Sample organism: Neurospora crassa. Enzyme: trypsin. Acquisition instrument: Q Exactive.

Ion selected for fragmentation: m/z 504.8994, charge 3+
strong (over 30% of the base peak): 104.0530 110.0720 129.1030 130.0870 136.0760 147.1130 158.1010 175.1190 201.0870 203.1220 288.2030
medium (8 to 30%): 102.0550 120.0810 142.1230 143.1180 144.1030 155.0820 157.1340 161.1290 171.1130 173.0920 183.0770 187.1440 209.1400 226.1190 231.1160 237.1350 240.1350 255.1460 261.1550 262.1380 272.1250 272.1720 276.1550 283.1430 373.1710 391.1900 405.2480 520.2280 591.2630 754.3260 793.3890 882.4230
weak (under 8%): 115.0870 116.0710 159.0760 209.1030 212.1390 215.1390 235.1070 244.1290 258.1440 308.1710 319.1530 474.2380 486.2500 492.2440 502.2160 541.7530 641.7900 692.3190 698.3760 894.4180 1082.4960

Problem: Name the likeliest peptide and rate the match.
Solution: {"MVAEAEKYAEEDK": "99%"}

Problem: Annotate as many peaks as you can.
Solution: y1 at 147.1130, y2 at 262.1380, y4 at 520.2280, y5 at 591.2630, y6 at 754.3260, y7 at 882.4230, y9 at 1082.4960, y9++ at 541.7530, y11++ at 641.7900, b2 at 231.1160, y1-H2O at 129.1030, y1-NH3 at 130.0870, y2-H2O at 244.1290, y3-H2O at 373.1710, y4-H2O at 502.2160, a2 at 203.1220, internal AEA at 272.1250, internal AEKY at 492.2440, immonium E at 102.0550, immonium M at 104.0530, immonium Y at 136.0760

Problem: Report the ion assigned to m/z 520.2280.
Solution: m/z 520.2280 is identified as y4, representing the last 4 residues (EEDK), charge 1+.

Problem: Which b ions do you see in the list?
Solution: b2.

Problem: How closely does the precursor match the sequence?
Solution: The calculated value is m/z 504.9011, and the resulting error is -3.3 ppm.

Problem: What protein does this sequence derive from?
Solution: Endoplasmic reticulum chaperone BiP (grp78, P78695), residues 550 to 562.